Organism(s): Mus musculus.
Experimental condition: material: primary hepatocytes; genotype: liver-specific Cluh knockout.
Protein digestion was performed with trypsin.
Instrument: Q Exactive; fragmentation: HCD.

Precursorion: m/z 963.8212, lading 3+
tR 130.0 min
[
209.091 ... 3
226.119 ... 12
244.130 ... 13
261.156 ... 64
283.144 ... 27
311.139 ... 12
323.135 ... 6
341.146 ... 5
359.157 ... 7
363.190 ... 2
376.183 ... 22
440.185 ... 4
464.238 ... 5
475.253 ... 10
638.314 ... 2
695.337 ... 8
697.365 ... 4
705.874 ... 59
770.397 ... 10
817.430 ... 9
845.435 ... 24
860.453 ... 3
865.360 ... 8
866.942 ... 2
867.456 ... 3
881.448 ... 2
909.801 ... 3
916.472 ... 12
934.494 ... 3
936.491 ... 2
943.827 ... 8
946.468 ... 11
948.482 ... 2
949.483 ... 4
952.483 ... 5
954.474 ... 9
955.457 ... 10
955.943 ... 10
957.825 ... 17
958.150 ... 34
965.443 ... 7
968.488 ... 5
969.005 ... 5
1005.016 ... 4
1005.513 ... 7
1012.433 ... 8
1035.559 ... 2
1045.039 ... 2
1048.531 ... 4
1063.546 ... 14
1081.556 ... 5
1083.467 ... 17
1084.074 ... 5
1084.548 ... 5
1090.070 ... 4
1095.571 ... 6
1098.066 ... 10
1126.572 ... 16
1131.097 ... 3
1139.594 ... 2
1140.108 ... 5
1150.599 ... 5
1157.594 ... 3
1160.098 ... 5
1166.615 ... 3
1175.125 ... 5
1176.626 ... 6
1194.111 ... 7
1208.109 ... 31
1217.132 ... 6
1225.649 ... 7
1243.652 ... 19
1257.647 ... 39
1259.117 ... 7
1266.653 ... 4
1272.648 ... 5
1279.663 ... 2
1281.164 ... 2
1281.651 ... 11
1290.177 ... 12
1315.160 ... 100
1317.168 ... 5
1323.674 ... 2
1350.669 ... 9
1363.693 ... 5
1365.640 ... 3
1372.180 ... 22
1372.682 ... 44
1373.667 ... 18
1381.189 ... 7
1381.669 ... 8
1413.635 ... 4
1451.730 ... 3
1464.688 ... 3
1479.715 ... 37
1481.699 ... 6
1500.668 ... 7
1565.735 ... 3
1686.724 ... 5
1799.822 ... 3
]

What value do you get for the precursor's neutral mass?
Taking the proton mass 1.00728 off the m/z and then multiplying by 3 gives 2888.442 Da.

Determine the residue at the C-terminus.
Lysine, symbol K.

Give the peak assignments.
| m/z | ion |
|---|---|
| 261.156 | y(2) +NK |
| 376.183 | y(3) +D |
| 475.253 | y(4) +V |
| 638.314 | y(5) +Y |
| 695.337 | y(6) +G |
| 881.448 | y(8) +SV |
| 1157.594 | y(10) +YI |
| 705.874 | y(12)^2 +PR |
| 770.397 | y(13)^2 +E |
| 968.488 | y(17)^2 |
| 1090.070 | y(19)^2 +SR |
| 1139.594 | y(20)^2 +V |
| 1175.125 | y(21)^2 +A |
| 1225.649 | y(22)^2 +T |
| 817.430 | y(22)^3 |
| 1290.177 | y(23)^2 +E |
| 1363.693 | y(24)^2 +F |
| 311.139 | b(2) +YF |
| 440.185 | b(3) +E |
| 954.474 | b(8) |
| 1350.669 | b(12) |
| 1479.715 | b(13) +E |
| 866.942 | b(15)^2 +PR |
| 948.482 | b(16)^2 +Y |
| 1005.016 | b(17)^2 +I |
| 1048.531 | b(18)^2 +S |
| 1098.066 | b(19)^2 +V |
| 1126.572 | b(20)^2 +G |
| 1208.109 | b(21)^2 +Y |
| 1257.647 | b(22)^2 +V |
| 1315.160 | b(23)^2 +D |
| 1372.180 | b(24)^2 +N |
| 244.130 | y(2)-NH3 |
| 359.157 | y(3)-NH3 |
| 697.365 | y(12)-NH3^2 |
| 1081.556 | y(19)-NH3^2 |
| 1131.097 | y(20)-NH3^2 |
| 1166.615 | y(21)-NH3^2 |
| 1217.132 | y(22)-NH3^2 |
| 1281.164 | y(23)-H2O^2 |
| 1281.651 | y(23)-NH3^2 |
| 283.144 | a(2) |
| 1451.730 | a(13) |
| 957.825 | precursor-H2O^3 |
| 958.150 | precursor-NH3^3 |
| 1005.513 | b(17)^2+i |
| 1372.682 | b(24)^2+i |

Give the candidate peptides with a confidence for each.
YFETAVSRPGLEEPRYISVGYVDNK
Reliability: very high